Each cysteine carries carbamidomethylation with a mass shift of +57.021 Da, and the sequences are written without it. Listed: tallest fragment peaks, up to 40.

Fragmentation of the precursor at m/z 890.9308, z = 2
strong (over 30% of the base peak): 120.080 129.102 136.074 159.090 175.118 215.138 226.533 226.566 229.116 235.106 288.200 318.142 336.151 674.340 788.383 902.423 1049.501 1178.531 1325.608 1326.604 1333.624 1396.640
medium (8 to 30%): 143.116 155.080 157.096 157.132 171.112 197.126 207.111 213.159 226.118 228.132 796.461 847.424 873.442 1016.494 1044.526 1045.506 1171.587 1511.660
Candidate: GVIDAFEFNNPSSDIR
Conf.: 0.99
Next best: nothing close
Mods: none
Molecular formula: C78H117N21O27
Bonds covered: 10 of 15
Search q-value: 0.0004
Observed mass: 1779.847 Da
Stretches of unproven order: G1-V2, E7-F8, P11-D14
Interpreted peaks: 120.080 [imm F], 129.102 [a2], 157.096 [b2], 175.118 [y1], 213.159 [int(VI)], 229.116 [int(ID)], 288.200 [y2], 674.340 [y6], 788.383 [y7], 902.423 [y8], 1178.531 [y10], 1325.608 [y11], 1326.604 [y11+i], 1396.640 [y12], 1511.660 [y13]

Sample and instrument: Sample conditions: material: tomb wall material. Digestion of the proteins employed trypsin. For these measurements the instrument was Orbitrap Exploris 480.